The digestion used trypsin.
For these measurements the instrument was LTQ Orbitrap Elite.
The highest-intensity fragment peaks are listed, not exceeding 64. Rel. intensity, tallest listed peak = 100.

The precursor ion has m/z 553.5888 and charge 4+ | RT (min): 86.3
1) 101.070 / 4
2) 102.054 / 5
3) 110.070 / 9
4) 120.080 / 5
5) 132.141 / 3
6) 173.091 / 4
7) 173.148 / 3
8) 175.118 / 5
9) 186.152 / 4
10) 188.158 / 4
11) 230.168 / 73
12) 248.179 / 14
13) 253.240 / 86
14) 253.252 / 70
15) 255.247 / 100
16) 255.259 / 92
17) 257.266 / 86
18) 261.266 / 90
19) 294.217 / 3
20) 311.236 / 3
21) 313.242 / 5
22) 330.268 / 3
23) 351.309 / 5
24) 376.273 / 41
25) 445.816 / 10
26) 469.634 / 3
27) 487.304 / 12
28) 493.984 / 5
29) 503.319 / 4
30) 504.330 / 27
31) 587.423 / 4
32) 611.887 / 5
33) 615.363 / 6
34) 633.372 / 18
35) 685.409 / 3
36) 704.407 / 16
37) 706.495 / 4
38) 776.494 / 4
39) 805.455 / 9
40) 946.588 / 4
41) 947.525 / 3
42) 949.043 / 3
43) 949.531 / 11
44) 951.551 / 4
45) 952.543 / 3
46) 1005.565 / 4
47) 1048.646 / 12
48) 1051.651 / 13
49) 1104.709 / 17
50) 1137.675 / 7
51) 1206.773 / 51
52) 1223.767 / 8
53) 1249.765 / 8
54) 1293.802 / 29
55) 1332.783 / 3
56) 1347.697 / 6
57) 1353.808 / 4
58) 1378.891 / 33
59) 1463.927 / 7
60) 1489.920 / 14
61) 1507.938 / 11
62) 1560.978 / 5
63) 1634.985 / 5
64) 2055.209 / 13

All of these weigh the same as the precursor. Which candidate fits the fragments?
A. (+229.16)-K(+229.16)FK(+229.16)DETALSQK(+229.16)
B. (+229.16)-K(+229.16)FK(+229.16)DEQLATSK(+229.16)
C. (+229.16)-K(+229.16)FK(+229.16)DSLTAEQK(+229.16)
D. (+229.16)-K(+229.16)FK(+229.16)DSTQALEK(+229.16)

Candidate C, (+229.16)-K(+229.16)FK(+229.16)DSLTAEQK(+229.16).

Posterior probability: 99%
Matched peaks: 376.273 is y_1, 504.330 is y_2, 633.372 is y_3, 704.407 is y_4, 805.455 is y_5, 1005.565 is y_7, 587.423 is b_1, 294.217 is b_1 2+, 1206.773 is b_4, 1293.802 is b_5, 469.634 is b_6 3+, 1507.938 is b_7, 503.319 is b_7 3+, 487.304 is y_2-NH3, 615.363 is y_3-H2O, 1489.920 is b_7-H2O, 706.495 is a_2, 101.070 is Q immonium, 102.054 is E immonium, 120.080 is F immonium, 230.168 is tag ion